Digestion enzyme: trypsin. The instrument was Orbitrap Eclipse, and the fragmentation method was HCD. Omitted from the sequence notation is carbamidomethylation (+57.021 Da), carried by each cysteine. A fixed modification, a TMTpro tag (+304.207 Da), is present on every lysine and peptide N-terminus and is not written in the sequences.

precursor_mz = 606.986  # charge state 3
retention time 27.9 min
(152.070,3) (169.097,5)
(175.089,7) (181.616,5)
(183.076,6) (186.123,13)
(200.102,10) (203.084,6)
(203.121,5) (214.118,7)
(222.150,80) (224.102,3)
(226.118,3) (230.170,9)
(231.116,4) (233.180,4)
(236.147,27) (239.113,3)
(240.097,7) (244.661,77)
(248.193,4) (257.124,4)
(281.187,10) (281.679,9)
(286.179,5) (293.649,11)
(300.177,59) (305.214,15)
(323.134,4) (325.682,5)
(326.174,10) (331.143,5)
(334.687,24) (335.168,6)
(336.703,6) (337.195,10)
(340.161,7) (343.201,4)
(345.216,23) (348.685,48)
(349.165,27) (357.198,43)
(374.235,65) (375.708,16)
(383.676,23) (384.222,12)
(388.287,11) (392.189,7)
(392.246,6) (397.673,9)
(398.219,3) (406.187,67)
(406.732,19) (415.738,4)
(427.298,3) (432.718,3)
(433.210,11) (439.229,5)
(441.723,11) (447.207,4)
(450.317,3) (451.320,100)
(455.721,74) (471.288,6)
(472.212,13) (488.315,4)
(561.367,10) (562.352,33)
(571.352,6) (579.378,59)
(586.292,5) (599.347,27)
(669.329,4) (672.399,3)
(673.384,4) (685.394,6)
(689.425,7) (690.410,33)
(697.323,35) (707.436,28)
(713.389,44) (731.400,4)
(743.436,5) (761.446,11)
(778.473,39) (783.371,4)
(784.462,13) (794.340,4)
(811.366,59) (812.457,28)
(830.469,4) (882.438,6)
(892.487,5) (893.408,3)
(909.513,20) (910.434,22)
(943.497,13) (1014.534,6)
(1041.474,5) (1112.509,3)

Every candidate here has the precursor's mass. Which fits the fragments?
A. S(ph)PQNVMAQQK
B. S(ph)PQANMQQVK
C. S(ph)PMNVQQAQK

A

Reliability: very strong
Assignments:
y2-NH3++: 281.679
tag ion: 305.214
MAQ internal: 331.143
PQN internal: 340.161
PQNV internal: 439.229
y1: 451.320
b2-H3PO4: 471.288
b1: 472.212
y2-H2O: 561.367
y2-NH3: 562.352
y2: 579.378
b3-H3PO4: 599.347
a3: 669.329
y3-H2O: 689.425
y3-NH3: 690.410
b3: 697.323
y3: 707.436
b4-H3PO4: 713.389
y4-NH3: 761.446
y4: 778.473
a4: 783.371
b4-NH3: 794.340
b4: 811.366
b5-H3PO4: 812.457
a5: 882.438
y5-NH3: 892.487
b5-NH3: 893.408
y5: 909.513
b5: 910.434
b6-H3PO4: 943.497
b7-H3PO4: 1014.534
b6: 1041.474
b7: 1112.509